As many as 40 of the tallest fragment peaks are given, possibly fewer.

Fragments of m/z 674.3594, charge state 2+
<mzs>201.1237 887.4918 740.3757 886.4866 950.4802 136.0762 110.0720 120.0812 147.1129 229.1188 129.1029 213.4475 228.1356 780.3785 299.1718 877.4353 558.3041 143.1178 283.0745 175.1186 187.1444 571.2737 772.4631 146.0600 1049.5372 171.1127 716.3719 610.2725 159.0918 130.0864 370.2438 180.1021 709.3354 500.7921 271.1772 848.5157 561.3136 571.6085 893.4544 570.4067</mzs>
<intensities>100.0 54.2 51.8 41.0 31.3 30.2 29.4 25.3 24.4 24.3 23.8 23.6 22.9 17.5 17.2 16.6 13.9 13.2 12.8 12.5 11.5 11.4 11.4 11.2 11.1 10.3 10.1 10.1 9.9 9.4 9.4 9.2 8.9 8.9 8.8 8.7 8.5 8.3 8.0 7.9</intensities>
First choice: GLGAVGLAVVM(+15.99)GC(+57.02)K (confidence 0.99)
Chemical formula: C57H102N16O17S2
Precursor mass error: -0.6 ppm
Explained intensity: 34%
Cleavages seen: 9 of 13
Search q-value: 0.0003
Protein: S-(hydroxymethyl)glutathione dehydrogenase (adh5, Q6NXA6)
Protein positions: 201-214
Peptide ends: one end was not made by the enzyme
Residues the ladder does not order: G1-L2, V10-C13
Peak labels: y1-H2O+ 129.1029, y1-NH3+ 130.0864, a2+ 143.1178, y1+ 147.1129, b2+ 171.1127, b3+ 228.1356, a4+ 271.1772, b4+ 299.1718, y5+ 610.2725, y6+ 709.3354, y7-CH4SO+ 716.3719, y7+ 780.3785, y9-CH4SO+ 886.4866, y8+ 893.4544, y9+ 950.4802, y10+ 1049.5372

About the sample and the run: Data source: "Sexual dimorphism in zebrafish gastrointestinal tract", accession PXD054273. Sampled organism(s): Danio rerio. GI tract homogenized in 1% SDS with sonication; proteins run ~2 cm into 12% SDS-PAGE, in-gel reduction, alkylation and trypsin digestion; peptides extracted with formic acid/acetonitrile; label-free LC-MS/MS on Q Exactive HF. Sample details: material: gastrointestinal tract. For digestion, trypsin was used. Note that the data were acquired on Q Exactive HF with HCD fragmentation.